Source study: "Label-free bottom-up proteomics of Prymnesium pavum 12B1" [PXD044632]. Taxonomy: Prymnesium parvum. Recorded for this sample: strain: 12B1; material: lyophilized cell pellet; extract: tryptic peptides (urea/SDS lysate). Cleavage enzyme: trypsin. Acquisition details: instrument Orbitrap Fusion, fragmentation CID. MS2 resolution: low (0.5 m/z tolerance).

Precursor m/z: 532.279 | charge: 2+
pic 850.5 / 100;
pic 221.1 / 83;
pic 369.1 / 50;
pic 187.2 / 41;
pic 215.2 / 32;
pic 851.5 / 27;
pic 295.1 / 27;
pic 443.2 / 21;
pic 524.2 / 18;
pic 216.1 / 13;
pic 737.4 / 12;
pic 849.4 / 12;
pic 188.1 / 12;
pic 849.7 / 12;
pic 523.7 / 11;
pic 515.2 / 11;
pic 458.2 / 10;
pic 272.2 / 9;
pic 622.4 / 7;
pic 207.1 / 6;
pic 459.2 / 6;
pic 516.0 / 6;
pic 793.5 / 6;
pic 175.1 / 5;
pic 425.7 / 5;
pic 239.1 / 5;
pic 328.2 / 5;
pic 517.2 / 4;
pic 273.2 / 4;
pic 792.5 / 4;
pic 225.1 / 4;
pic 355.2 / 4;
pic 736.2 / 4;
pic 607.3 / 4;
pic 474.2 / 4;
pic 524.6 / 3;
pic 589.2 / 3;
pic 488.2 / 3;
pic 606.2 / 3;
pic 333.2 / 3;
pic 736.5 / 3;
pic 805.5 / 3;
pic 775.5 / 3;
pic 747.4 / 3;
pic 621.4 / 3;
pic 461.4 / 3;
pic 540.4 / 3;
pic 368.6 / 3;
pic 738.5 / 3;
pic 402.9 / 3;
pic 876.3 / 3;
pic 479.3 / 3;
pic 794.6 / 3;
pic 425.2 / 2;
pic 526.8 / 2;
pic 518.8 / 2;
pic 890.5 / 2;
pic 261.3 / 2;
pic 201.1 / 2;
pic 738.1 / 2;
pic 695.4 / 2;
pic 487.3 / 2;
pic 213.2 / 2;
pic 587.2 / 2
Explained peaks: y1 = 175.1; y2 = 272.2; y3 = 458.2; y4 = 621.4; y5^2 = 369.1; y6 = 849.4; b2 = 215.2; b3 = 328.2; b4 = 443.2; b6 = 792.5; a2 = 187.2
Candidates, best first:
1) TILDYWPR 99%
PTMs: none; Chemical formula: C51H74N12O13; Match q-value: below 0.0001; Species: Prymnesium parvum; Observed mass: 1062.543 Da; Order not fixed by the main ion series: T1-I2